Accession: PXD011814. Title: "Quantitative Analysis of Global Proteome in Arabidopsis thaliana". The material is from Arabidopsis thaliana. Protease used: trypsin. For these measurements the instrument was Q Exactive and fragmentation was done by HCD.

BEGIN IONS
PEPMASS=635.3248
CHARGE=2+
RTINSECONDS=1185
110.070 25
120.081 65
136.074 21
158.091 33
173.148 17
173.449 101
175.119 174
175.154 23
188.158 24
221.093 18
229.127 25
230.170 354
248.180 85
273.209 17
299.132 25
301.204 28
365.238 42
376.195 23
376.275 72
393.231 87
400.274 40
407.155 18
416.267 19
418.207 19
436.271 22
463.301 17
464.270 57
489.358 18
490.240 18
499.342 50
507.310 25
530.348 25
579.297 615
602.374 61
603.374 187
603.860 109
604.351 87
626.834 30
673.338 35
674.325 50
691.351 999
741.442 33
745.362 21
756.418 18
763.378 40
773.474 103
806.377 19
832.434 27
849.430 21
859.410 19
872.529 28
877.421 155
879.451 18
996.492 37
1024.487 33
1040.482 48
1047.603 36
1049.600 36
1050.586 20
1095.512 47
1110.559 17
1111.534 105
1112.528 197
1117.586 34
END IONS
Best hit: [+229.1629]-YADPSNFAR 99%
Precursor error: -0.2 ppm
Bonds covered: 7 of 8
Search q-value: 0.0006
Neutral mass: 1268.635 Da
Interpreted peaks:
| m/z | ion |
|---|---|
| 175.119 | y1 |
| 691.351 | y6 |
| 806.377 | y7 |
| 393.231 | b1 |
| 464.270 | b2 |
| 579.297 | b3 |
| 763.378 | b5 |
| 877.421 | b6 |
| 1024.487 | b7 |
| 158.091 | y1-17 |
| 229.127 | y2-17 |
| 376.195 | y3-17 |
| 490.240 | y4-17 |
| 673.338 | y6-18 |
| 674.325 | y6-17 |
| 745.362 | b5-18 |
| 859.410 | b6-18 |
| 365.238 | a1 |
| 436.271 | a2 |
| 849.430 | a6 |
| 996.492 | a7 |
| 299.132 | int PSN |
| 120.081 | imm(F) |
| 136.074 | imm(Y) |
| 230.170 | cleaved tag |